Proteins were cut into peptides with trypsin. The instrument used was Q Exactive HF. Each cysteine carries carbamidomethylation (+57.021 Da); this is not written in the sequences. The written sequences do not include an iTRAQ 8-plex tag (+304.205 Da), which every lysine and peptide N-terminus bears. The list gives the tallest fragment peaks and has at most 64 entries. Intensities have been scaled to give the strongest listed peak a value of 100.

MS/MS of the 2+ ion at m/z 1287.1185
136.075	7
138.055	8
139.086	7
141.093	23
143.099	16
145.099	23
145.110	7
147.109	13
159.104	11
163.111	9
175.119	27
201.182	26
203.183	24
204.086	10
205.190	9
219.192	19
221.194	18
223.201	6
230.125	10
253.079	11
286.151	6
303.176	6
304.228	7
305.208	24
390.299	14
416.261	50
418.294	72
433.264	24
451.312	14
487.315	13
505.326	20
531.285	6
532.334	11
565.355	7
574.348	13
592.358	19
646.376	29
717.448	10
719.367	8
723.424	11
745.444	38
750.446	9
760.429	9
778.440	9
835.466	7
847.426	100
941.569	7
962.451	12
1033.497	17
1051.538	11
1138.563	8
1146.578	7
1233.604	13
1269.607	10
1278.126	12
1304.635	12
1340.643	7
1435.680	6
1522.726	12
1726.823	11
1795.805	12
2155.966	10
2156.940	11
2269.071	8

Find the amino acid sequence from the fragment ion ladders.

Since the precursor at m/z 1287.1185 has charge 2+, its neutral mass is 2572.222 Da.

y ladder (C-terminus first), start = water + proton (19.018):
y1 175.119: +156.101 = R
y2 303.176: +128.057 = Q
y3 416.261: +113.085 = L/I
y4 531.285: +115.024 = D
y6 719.367: +188.082 = a gap (could be S + T, in either order)
y? 847.426: +128.059 = a gap (could be Q, or A + G, in either order)
y? 962.451: +115.025 = D
y? 1033.497: +71.046 = A
y? 1146.578: +113.081 = L/I
y? 1233.604: +87.026 = S
y? 1304.635: +71.031 = A
y? 1435.680: +131.045 = M
y? 1522.726: +87.046 = S
y? 1795.805: +273.079 = an open gap
y? 2155.966: +360.161 = an open gap
From the last y ion up to MH+: 417.26 = L/I with the terminal +304.21

The b series goes from the N-terminus, and its starting value is a proton (1.007):
b1 418.294: +417.287 = L/I with the terminal +304.21
b2 505.326: +87.032 = S
b3 592.358: +87.032 = S
b4 778.440: +186.082 = W
b5 835.466: +57.026 = G
b7 1051.538: +216.072 = a gap (could be D + T, or E + S, in either order)
b8 1138.563: +87.025 = S
b9 1269.607: +131.044 = M
b10 1340.643: +71.036 = A
b? 1726.823: +386.180 = an open gap

Combined: LSSWG[gap 216.072]SMASLAD[gap 128.059][gap 188.082]DLQR. These steps give only the mass of each gap. Read L as L or I.

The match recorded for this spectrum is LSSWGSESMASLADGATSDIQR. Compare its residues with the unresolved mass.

- SE: calculated 216.075, observed 216.072
- GA: calculated 128.059, observed 128.059
- TS: calculated 188.080, observed 188.082
Its calculated mass is 2572.238 Da, and the precursor gives 2572.222.

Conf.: near certain, 99%
Assignments: y1 = 175.119, y2-NH3 = 286.151, y2 = 303.176, a1 = 390.299, y3 = 416.261, b1 = 418.294, b2-H2O = 487.315, b2 = 505.326, y4 = 531.285, b3-H2O = 574.348, b3 = 592.358, y6 = 719.367, a4 = 750.446, b4-H2O = 760.429, b4 = 778.440, b5 = 835.466, y8 = 847.426, y9 = 962.451, y10 = 1033.497, b7 = 1051.538, b8 = 1138.563, y11 = 1146.578, y12 = 1233.604, b9 = 1269.607, precursor-H2O++ = 1278.126, y13 = 1304.635, b10 = 1340.643, y14 = 1435.680, y15 = 1522.726, b14 = 1726.823, y18 = 1795.805, y21 = 2155.966